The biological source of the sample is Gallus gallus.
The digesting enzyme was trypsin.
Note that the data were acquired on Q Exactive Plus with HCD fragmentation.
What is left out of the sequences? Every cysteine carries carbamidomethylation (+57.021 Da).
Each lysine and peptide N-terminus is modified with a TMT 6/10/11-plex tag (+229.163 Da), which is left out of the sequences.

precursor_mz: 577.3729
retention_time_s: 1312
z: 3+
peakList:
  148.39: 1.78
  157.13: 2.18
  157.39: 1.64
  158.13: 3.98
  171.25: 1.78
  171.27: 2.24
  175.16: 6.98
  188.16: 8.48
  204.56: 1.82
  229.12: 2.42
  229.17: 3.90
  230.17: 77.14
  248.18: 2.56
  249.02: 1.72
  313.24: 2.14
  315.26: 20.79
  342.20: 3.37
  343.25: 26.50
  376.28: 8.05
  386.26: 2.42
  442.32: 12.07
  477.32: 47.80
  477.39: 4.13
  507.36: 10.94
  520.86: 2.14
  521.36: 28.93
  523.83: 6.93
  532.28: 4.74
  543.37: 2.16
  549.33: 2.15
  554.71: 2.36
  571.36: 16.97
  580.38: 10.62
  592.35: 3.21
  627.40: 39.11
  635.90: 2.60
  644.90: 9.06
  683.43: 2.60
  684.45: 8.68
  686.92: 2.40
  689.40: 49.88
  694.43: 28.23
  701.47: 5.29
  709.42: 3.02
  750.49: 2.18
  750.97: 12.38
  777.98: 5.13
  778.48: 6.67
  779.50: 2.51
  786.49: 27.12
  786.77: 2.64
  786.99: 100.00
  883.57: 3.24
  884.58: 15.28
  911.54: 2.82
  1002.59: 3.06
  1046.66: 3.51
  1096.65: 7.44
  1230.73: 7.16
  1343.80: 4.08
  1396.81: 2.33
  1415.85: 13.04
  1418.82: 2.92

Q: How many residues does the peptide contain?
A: It contains 9 residues.

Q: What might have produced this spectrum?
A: IVELKPDTK
Certainty: 99%

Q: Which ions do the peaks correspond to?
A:
230.17 → cleaved tag
689.40 → y4
477.32 → y2
627.40 → b7^2+
521.36 → b5^2+
694.43 → y8^2+
343.25 → b1
315.26 → a1
571.36 → b3
442.32 → b2
580.38 → y6^2+
644.90 → y7^2+
684.45 → b4
376.28 → y1
523.83 → y5^2+
1046.66 → y5
342.20 → VEL internal
592.35 → y3
635.90 → y7-H2O^2+
683.43 → LKPD internal
229.12 → VE internal
543.37 → a3

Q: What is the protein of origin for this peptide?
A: Poly [ADP-ribose] polymerase (A0A8V0ZUP5), residues 1707 to 1715.

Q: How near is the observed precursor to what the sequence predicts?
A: Taking 577.3725 as the calculated m/z, the error equals +0.6 ppm.

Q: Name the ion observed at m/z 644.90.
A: m/z 644.90, ion y7^2+, the last 7 residues (ELKPDTK), charge 2+.

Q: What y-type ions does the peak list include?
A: y1, y2, y3, y4, y5, y6, y7 and y8.